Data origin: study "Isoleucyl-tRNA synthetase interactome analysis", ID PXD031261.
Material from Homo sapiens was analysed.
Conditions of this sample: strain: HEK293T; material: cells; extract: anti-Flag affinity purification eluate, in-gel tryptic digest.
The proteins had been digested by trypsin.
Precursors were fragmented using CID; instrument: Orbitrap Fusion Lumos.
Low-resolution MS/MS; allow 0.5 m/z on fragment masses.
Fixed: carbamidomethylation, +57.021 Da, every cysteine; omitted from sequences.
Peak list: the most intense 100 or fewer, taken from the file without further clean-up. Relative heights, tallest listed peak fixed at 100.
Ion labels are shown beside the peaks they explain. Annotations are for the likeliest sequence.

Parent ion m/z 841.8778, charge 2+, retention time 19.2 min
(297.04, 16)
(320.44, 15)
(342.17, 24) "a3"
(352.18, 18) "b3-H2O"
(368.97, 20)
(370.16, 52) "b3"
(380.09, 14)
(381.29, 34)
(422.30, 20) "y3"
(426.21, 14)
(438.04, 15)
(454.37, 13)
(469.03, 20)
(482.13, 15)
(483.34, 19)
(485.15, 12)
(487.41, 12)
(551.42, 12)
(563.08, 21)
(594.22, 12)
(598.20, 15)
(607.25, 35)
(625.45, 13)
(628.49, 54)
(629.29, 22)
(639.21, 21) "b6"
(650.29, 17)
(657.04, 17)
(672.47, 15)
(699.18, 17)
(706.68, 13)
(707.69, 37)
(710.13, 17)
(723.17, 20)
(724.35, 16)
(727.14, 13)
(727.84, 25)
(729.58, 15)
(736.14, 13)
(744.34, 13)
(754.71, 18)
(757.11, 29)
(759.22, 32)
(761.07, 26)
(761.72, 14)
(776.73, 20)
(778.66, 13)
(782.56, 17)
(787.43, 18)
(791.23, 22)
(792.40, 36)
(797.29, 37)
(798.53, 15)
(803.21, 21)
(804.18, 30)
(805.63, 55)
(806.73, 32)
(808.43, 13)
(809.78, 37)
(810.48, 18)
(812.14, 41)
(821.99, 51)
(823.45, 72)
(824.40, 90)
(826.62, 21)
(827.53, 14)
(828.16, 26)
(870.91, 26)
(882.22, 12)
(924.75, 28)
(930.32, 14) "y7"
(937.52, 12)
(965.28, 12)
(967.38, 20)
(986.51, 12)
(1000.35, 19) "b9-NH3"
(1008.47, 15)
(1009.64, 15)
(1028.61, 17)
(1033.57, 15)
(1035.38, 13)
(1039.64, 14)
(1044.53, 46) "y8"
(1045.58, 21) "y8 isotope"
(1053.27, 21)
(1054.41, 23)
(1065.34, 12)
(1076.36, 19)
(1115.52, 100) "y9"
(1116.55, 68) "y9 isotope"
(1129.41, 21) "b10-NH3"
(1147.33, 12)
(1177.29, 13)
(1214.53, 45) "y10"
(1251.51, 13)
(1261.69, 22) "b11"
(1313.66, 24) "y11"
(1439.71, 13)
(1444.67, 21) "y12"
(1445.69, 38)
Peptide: THMVVANTM[Dioxidation]EDFQK
Certainty: probable
Next best: none
Theoretical neutral mass: 1681.7440 Da
Precursor error: -1.7 ppm
Matched intensity: 22%
Cleavages seen: 7 of 13
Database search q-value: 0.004
Protein: Bifunctional glutamate/proline--tRNA ligase (EPRS1, P07814)
Location: 1422-1435
Taxon: Homo sapiens
Measured neutral mass: 1681.741 Da